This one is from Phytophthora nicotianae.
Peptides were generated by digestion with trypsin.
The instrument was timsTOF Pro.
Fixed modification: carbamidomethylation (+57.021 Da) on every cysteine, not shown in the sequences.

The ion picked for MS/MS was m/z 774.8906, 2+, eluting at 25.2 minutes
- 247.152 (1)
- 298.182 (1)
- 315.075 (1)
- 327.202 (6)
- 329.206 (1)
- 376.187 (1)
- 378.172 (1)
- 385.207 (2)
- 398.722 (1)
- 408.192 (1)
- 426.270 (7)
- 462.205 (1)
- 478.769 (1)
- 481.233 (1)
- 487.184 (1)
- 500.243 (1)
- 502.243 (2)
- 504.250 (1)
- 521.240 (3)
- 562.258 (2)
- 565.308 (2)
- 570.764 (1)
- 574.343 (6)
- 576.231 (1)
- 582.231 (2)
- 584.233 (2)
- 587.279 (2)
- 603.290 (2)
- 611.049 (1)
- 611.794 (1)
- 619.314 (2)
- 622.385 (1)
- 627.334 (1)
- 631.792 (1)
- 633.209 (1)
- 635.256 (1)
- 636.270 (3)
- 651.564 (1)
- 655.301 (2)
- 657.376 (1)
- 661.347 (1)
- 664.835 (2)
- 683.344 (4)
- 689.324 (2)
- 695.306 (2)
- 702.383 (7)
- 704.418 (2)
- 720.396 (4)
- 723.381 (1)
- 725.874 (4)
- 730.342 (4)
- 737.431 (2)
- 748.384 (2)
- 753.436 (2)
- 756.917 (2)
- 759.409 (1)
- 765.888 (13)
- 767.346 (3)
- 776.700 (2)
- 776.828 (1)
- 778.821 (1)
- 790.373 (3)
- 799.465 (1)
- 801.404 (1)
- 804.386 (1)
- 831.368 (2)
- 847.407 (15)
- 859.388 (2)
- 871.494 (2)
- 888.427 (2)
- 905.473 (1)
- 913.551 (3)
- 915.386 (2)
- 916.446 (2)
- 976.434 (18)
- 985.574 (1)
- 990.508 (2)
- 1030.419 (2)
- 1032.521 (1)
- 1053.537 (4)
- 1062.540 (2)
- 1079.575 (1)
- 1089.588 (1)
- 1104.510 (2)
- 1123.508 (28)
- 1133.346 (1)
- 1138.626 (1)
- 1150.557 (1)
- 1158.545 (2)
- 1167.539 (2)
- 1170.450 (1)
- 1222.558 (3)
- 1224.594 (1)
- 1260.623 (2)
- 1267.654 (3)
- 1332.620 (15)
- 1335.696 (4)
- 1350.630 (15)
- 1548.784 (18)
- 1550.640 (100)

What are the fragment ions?
689.324: y6
790.373: y7
847.407: y8
976.434: y9
1123.508: y10
562.258: y10^2
1222.558: y11
611.794: y11^2
1350.630: y12
327.202: b3
426.270: b4
702.383: b6
759.409: b7
1260.623: b12
500.243: y4-17
1332.620: y12-18
765.888: prec-18^2
376.187: int VFE
504.250: int QVFE

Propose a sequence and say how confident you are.
VVQVFEGTDGIDNR [confident]

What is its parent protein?
Vacuolar proton pump subunit B (L916_09363, W2J0F8), residues 75 to 88 (other genes whose proteins hold it: 1).